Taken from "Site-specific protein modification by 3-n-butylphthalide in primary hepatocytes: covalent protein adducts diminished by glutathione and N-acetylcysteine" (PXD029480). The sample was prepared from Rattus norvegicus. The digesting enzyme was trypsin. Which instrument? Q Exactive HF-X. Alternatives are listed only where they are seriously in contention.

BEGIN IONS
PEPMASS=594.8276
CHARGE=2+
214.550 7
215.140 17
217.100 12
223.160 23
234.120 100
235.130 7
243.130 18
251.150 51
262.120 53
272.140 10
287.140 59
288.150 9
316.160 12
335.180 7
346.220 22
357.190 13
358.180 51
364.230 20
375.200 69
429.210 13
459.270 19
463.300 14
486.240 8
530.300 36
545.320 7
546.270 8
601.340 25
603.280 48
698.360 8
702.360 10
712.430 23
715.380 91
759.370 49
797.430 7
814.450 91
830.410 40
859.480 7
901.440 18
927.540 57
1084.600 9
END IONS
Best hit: NFLVNAAGINR
Est. probability: 0.99
Modified residues: none | Chemical formula: C52H85N17O15 | Cleavages seen: 6 of 10 | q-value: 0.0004 | Species: Rattus norvegicus | Stretches of unproven order: N1-F2, G8-R11
Interpreted peaks:
m/z 459.270: y4
m/z 530.300: y5
m/z 601.340: y6
m/z 715.380: y7
m/z 814.450: y8
m/z 927.540: y9
m/z 262.120: b2
m/z 375.200: b3
m/z 272.140: y2-NH3
m/z 698.360: y7-NH3
m/z 797.430: y8-NH3
m/z 357.190: b3-H2O
m/z 358.180: b3-NH3
m/z 234.120: a2